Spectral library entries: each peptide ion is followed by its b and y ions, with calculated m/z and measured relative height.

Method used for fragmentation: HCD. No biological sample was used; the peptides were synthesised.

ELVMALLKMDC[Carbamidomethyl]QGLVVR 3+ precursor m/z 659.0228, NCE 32
175.119 16 y1
243.134 81 b2
274.187 11 y2
342.202 23 b3
373.256 17 y3
416.229 4 y7^2+
473.243 3 b4
486.340 8 y4
543.361 38 y5
544.280 5 b5
603.310 71 y10^2+
657.364 2 b6
659.852 65 y11^2+
671.420 15 y6
716.394 48 y12^2+
751.913 100 y13^2+
817.433 90 y14^2+
831.451 27 y7
866.967 49 y15^2+
923.509 1 y16^2+
946.477 39 y8
1077.518 72 y9
1144.610 1 b10
1205.613 32 y10
1318.697 10 y11
1431.781 1 y12

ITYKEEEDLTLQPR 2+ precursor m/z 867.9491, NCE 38
175.119 21 y1
215.139 28 b2
272.172 60 y2
400.230 18 y3
513.314 23 y4
614.362 34 y5
635.340 13 b5
679.352 23 y11^2+
727.446 89 y6
760.883 3 y12^2+
842.473 40 y7
971.516 49 y8
1100.558 76 y9
1229.601 100 y10
1357.696 24 y11
1520.759 9 y12

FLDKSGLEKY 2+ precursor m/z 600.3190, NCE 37
182.081 51 y1
261.160 51 b2
310.176 100 y2
376.187 31 b3
381.213 2 b7^2+
412.729 9 y7^2+
439.219 21 y3
470.243 10 y8^2+
504.282 10 b4
509.782 2 b9^2+
526.785 10 y9^2+
552.303 7 y4
591.314 23 b5
609.324 22 y5
648.335 19 b6
696.356 46 y6
761.419 20 b7
824.451 37 y7
890.462 14 b8
939.478 71 y8
1018.557 3 b9
1052.562 16 y9

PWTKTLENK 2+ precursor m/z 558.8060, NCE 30
147.113 24 y1
257.145 5 b4^2+
261.156 36 y2
284.139 64 b2
385.187 14 b3
390.198 7 y3
503.282 8 y4
510.280 31 y8^2+
513.282 7 b4
604.330 25 y5
614.330 5 b5
727.414 3 b6
732.425 22 y6
833.473 100 y7
856.456 17 b7
970.499 7 b8
1019.552 34 y8

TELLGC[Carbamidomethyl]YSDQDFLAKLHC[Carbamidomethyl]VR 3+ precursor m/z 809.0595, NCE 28
175.119 3 y1
231.098 62 b2
274.187 1 y2
344.182 52 b3
434.218 4 y3
457.266 5 b4
498.792 1 y8^2+
514.287 2 b5
571.277 9 y4
572.326 3 y9^2+
684.361 8 y5
693.869 7 y11^2+
751.383 8 y12^2+
794.899 17 y13^2+
812.456 5 y6
876.430 22 y14^2+
883.493 6 y7
956.446 17 y15^2+
984.956 100 y16^2+
996.577 3 y8
1041.498 34 y17^2+
1098.040 16 y18^2+
1143.646 3 y9
1258.672 1 y10
1386.731 2 y11

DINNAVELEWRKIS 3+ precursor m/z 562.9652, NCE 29
106.050 2 y1
219.134 3 y2
229.118 16 b2
343.161 3 b3
345.208 1 y5^2+
347.229 1 y3
466.272 4 y7^2+
503.330 2 y4
528.241 3 b5
530.793 10 y8^2+
580.327 18 y9^2+
615.846 18 y10^2+
672.867 24 y11^2+
689.409 5 y5
729.889 100 y12^2+
791.423 7 b13^2+
818.452 5 y6
931.536 5 y7
1060.579 7 y8
1159.647 3 y9
1230.684 1 y10

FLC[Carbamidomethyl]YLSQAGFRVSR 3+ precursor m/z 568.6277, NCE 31
175.119 3 y1
261.160 7 b2
396.727 2 y7^2+
421.190 5 b3
460.757 3 y8^2+
504.273 19 y9^2+
560.815 31 y10^2+
642.346 42 y11^2+
722.362 100 y12^2+
778.904 10 y13^2+

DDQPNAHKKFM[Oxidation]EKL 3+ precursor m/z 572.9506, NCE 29
132.102 2 y1
231.061 16 b2
260.197 2 y2
359.120 8 b3
470.270 2 y7^2+
517.754 1 b9^2+
538.800 2 y8^2+
574.318 2 y9^2+
631.340 5 y10^2+
679.866 100 y11^2+
683.343 2 y5
743.895 4 y12^2+
793.375 2 b13^2+
801.409 2 y13^2+
811.438 2 y6